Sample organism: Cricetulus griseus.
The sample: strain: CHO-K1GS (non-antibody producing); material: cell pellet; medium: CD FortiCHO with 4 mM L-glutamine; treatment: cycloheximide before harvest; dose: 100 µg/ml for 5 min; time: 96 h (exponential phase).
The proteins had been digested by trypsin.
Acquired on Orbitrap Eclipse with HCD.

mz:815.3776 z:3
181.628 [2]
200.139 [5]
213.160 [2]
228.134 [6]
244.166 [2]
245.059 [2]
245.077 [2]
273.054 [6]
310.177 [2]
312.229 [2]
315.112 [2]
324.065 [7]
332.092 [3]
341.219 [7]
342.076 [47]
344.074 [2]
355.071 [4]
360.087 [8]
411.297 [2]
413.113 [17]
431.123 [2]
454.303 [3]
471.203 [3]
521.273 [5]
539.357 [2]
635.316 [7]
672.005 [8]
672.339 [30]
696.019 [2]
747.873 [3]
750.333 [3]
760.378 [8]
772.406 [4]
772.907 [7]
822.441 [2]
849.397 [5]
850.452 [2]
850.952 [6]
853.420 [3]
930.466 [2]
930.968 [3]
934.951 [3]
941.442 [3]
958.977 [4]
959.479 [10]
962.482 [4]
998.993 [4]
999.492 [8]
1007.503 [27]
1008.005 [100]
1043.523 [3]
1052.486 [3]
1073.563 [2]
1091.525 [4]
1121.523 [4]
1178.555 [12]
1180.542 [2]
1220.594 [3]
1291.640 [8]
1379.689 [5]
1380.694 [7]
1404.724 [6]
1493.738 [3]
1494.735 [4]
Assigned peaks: 245.059 a2 | 273.054 b2 | 310.177 y2 | 315.112 int PGC(cam) | 332.092 a3 | 342.076 b3-H2O | 360.087 b3 | 413.113 b4-H2O | 431.123 b4 | 471.203 int PGC(cam)GV | 521.273 y4 | 635.316 y5 | 772.406 y12^2 | 772.907 y12^2 iso1 | 850.452 y14^2 | 930.466 y15^2 | 930.968 y15^2 iso1 | 958.977 y16^2 | 959.479 y8-NH3 | 998.993 y17-NH3^2 | 999.492 y17-NH3^2 iso1 | 1007.503 y17^2 | 1073.563 y9
Best hit: C(pyrocam)ESAPGC(cam)GVWQRPLIDNPNYK [75%]